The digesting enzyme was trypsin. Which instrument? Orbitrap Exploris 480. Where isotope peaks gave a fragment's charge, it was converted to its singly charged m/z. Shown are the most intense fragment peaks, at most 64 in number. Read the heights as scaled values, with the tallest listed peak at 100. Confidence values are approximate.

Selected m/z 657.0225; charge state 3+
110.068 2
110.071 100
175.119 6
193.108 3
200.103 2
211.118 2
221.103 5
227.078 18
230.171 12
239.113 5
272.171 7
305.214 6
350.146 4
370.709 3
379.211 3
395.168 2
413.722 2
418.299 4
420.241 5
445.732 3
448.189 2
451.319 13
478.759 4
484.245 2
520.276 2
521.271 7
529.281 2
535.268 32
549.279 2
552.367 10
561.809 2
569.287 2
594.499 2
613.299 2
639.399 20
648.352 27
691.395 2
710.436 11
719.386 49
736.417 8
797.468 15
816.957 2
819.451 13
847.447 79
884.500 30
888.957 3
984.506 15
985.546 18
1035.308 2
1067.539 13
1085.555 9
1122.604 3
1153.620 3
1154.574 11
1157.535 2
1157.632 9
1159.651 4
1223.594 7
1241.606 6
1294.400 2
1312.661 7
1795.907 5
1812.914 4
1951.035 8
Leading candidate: (+304.21)-DDLAQHTSSASTK(+304.21)
Estimated confidence: 99%
Modifications: a TMTpro tag on the N-terminus and a TMTpro tag on K13
Elemental formula: C70[13C]14H139N19[15N]4O30
Cleavages seen: 12 of 12
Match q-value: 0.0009
Interpreted peaks: 110.071 = imm(H), 200.103 = int AQ, 211.118 = int HT-CO, 221.103 = int HT-H2O, 239.113 = int HT, 305.214 = whole tag, 420.241 = b1, 451.319 = y1, 484.245 = b6-NH3 2+, 535.268 = b2, 552.367 = y2, 561.809 = y8 2+, 639.399 = y3, 648.352 = b3, 691.395 = a4, 710.436 = y4, 719.386 = b4, 797.468 = y5, 819.451 = a5, 847.447 = b5, 884.500 = y6, 984.506 = b6, 985.546 = y7, 1067.539 = b7-H2O, 1085.555 = b7, 1122.604 = y8, 1154.574 = b8-H2O, 1241.606 = b9-H2O